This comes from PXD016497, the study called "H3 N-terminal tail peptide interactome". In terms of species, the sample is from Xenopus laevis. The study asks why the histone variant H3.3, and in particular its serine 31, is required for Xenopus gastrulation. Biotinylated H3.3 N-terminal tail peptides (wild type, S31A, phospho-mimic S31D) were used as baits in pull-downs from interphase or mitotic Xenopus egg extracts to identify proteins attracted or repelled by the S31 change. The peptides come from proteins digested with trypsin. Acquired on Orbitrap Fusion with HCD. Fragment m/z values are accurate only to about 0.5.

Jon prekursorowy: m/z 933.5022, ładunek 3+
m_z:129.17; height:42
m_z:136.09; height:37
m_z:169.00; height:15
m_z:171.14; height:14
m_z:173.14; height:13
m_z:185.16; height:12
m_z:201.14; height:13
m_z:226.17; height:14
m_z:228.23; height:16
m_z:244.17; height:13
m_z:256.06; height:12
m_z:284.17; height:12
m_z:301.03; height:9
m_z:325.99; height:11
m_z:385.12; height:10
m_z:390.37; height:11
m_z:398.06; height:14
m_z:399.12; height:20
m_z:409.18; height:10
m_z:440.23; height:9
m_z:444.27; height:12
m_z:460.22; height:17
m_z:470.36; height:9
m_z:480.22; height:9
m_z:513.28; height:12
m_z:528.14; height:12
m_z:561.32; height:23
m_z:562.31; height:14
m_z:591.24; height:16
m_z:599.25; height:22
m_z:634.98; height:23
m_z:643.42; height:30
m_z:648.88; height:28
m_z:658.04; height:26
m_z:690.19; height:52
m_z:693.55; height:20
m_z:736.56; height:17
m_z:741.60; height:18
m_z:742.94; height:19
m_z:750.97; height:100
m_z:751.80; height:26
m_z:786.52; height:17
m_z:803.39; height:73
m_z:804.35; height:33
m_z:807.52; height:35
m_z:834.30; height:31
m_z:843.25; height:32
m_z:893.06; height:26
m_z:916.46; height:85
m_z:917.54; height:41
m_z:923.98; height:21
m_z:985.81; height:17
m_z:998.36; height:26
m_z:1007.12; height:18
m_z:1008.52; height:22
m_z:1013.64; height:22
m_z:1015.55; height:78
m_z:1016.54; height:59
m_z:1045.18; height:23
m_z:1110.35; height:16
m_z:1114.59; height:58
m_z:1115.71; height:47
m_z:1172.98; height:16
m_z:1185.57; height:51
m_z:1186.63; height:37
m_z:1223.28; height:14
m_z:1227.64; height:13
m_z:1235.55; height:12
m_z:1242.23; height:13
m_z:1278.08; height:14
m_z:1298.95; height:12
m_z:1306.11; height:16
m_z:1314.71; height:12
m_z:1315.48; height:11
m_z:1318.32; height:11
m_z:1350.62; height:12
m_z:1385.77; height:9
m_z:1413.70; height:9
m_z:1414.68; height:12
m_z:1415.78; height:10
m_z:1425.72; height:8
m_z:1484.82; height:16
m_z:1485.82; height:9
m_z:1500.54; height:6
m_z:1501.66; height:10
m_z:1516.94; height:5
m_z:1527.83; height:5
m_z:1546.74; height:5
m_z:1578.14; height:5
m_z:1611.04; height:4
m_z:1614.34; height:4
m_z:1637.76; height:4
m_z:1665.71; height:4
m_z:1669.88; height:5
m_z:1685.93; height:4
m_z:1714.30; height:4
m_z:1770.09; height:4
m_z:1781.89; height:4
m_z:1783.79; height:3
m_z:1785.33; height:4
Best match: RVKENEDDQTVADLAVVLLETATLR - 98%
Formula: C119H204N34O43 | Calculated monoisotopic mass: 2797.4822 Da | Precursor mass error: +0.9 ppm | Cleavages seen: 13 of 24 | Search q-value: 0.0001 | Residues the ladder does not order: R1-V2, K3-E4, N5-V11, A22-R25
What each peak is:
b2 256.06
y4 460.22
b4 513.28
y5 561.32
a5 or b10-H2O++ 599.25
b11++ 658.04
y6 690.19
b12++ 693.55
y14++ 742.94
b13++ 750.97
y7 803.39
y7 isotope 804.35
b14++ 807.52
y16++ or b15++ 843.25
y8 916.46
y8 isotope 917.54
b18++ 998.36
y9 1015.55
y9 isotope 1016.54
y10 1114.59
y10 isotope 1115.71
y11 1185.57
y11 isotope 1186.63
b11 1314.71
y13 1413.70
y14 1484.82
y14 isotope 1485.82
b13 1500.54
b16 1783.79